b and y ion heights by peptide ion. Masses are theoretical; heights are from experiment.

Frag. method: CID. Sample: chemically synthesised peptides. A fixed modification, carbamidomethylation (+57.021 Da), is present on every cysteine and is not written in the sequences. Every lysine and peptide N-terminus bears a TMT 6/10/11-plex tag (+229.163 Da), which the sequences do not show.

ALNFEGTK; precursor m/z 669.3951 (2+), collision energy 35
301.207  40% b1
376.276  22% y1
414.291  41% b2
477.323  10% y2
528.334  47% b3
534.345  100% y3
663.387  20% y4
675.403  12% b4
804.445  70% b5
810.456  41% y5
861.467  9% b6
924.499  61% y6
962.514  18% b7
1037.583  45% y7

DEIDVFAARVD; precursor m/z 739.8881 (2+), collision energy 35
345.197  9% b1
389.214  2% y3
446.730  4% y8^2+
460.251  3% y4
474.240  13% b2
503.272  2% y9^2+
531.289  4% y5
567.793  32% y10^2+
587.324  7% b3
623.835  100% b9^2+
673.369  75% b10^2+
678.357  13% y6
702.351  71% b4
777.425  48% y7
801.419  15% b5
892.452  8% y8
948.488  10% b6
1005.536  10% y9
1019.525  7% b7
1090.562  5% b8
1134.579  9% y10

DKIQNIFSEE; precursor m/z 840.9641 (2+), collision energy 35
345.197  15% b1
364.135  2% y3
511.203  4% y4
529.324  71% b5^2+
585.866  100% b6^2+
624.288  2% y5
659.400  98% b7^2+
668.869  2% y9^2+
702.455  44% b2
702.916  17% b8^2+
738.330  1% y6
767.438  88% b9^2+
815.539  11% b3
943.598  12% b4
1057.641  10% b5
1170.725  15% b6
1317.793  6% b7
1336.731  14% y9
1404.825  1% b8

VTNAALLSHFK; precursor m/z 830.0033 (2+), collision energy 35
329.239  21% b1
376.276  46% y1
430.286  11% b2
487.305  1% y6^2+
522.824  5% y7^2+
523.344  70% y2
544.329  28% b3
558.342  2% y8^2+
568.835  2% b9^2+
615.366  42% b4
642.369  7% b10^2+
660.403  56% y3
665.888  12% y10^2+
686.403  63% b5
747.435  100% y4
799.488  93% b6
860.519  58% y5
912.572  75% b7
973.603  41% y6
999.604  39% b8
1044.640  38% y7
1115.677  19% y8
1136.662  21% b9
1229.720  16% y9
1283.731  22% b10
1330.768  46% y10

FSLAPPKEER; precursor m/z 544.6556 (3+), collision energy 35
175.119  13% y1
304.162  63% y2
377.239  8% b1
433.204  2% y3
444.261  2% y5^2+
464.271  8% b2
492.787  20% y6^2+
528.306  9% y7^2+
577.355  19% b3
584.848  4% y8^2+
628.364  15% y9^2+
648.392  45% b4
664.903  100% b8^2+
729.424  45% b9^2+
887.515  3% y5
984.568  9% y6
1055.605  1% y7

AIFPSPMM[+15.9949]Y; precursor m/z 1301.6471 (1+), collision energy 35
414.291  27% b2
460.157  1% y3
557.210  31% y4
561.360  100% b3
644.242  5% y5
658.413  7% b4
741.295  80% y6
745.445  80% b5
842.497  1% b6
888.363  66% y7
973.538  47% b7
1001.447  13% y8
1120.573  46% b8

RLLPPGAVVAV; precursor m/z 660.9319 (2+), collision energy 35
386.271  1% b1
432.287  1% b6^2+
467.805  15% b7^2+
499.355  2% b2
517.340  72% b8^2+
566.874  100% b9^2+
602.392  84% b10^2+
612.439  21% b3
709.492  19% b4
863.566  1% b6
934.604  7% b7
935.592  3% y10
1033.672  14% b8
1132.740  4% b9

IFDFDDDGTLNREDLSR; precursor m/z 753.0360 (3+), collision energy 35
343.254  10% b1
375.235  36% y3
388.206  1% y6^2+
445.228  2% y7^2+
490.323  12% b2
501.770  2% y8^2+
552.294  2% y9^2+
580.805  100% y10^2+
605.350  44% b3
619.305  6% y5
638.318  47% y11^2+
695.831  45% y12^2+
819.902  3% b12^2+
826.879  44% y14^2+
867.445  33% b5
884.393  18% y15^2+
889.449  1% y7
941.936  79% b14^2+
957.927  19% y16^2+
982.472  36% b6
998.479  8% b15^2+
1002.533  2% y8
1041.995  18% b16^2+
1097.499  62% b7
1154.520  2% b8
1160.602  3% y10
1255.568  1% b9
1275.629  1% y11

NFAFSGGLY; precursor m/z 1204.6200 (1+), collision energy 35
344.213  3% b1
491.282  18% b2
562.319  34% b3
709.387  38% b4
796.419  27% b5
853.441  19% b6
910.462  65% b7
1023.546  100% b8

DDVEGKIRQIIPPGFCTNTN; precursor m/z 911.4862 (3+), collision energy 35
345.197  4% b1
460.224  7% b2
559.292  1% b3
608.353  2% b7^2+
609.230  1% y5
686.403  3% b8^2+
688.335  4% b4
745.357  1% b5
750.433  7% b9^2+
756.298  2% y6
759.380  2% y13^2+
806.975  33% b10^2+
813.320  2% y7
815.922  2% y14^2+
863.517  100% b11^2+
989.080  9% b14^2+
1007.425  39% y9
1023.062  4% y16^2+
1062.615  12% b15^2+
1120.509  3% y10
1137.117  8% y18^2+
1142.630  3% b16^2+
1193.154  4% b17^2+
1194.631  4% y19^2+
1250.175  6% b18^2+
1726.026  2% b11